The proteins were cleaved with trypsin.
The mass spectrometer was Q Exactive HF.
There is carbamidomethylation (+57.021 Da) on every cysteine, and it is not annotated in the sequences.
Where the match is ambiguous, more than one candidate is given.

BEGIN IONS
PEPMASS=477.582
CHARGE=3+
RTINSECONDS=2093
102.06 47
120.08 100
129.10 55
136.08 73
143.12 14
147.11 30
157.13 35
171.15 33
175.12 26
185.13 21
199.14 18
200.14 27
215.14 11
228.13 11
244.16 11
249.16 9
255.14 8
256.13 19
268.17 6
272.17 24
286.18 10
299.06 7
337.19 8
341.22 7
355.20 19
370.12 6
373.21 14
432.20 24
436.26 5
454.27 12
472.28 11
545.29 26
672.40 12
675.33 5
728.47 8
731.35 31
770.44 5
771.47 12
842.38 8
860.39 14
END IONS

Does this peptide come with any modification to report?
No, none to report.

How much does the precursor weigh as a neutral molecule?
1429.724 Da, calculated as (m/z − 1.00728) × 3.

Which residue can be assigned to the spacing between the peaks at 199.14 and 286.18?
Here the gap is 87.04, a match for serine (S) with its residue mass of 87.03.

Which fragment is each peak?
E immonium = 102.06; a2 = 171.15; y1 = 175.12; b2 = 199.14; y2-NH3 = 255.14; b3-H2O = 268.17; y2 = 272.17; b3 = 286.18; b4-H2O = 355.20; b4 = 373.21; y3 = 432.20; b5-H2O = 454.27; b5 = 472.28; y4 = 545.29; y6 = 731.35; y7-H2O = 842.38; y7 = 860.39

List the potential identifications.
VVSSVVEGELCPR
Estimated confidence: confident, 99%